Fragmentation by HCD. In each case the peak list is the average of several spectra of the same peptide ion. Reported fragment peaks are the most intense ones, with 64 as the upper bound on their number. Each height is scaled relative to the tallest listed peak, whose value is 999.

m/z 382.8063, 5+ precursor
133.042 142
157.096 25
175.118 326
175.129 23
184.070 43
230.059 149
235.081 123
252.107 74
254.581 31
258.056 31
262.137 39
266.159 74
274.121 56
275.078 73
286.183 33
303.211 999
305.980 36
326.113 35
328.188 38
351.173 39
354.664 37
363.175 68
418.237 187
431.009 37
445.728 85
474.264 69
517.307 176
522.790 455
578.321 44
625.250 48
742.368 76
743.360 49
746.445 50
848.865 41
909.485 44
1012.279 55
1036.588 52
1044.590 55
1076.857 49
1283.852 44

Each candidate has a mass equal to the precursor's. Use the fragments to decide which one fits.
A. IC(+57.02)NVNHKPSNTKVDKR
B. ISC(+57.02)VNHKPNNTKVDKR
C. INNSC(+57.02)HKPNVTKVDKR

It's A: IC(+57.02)NVNHKPSNTKVDKR. Matched b and y ions per candidate: 8 for A, 5 for B and 5 for C.

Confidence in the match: secure, 99%
Peak annotations:
mz,ion
133.042,imm(C(cam))
175.118,y1+
252.107,NH internal
266.159,HK internal
274.121,b2+
275.078,C(+57.02)N internal
286.183,y2-NH3+
303.211,y2+
351.173,VNH internal
418.237,y3+
474.264,y8++
517.307,y4+
522.790,y9++
578.321,y10-NH3++
746.445,y6+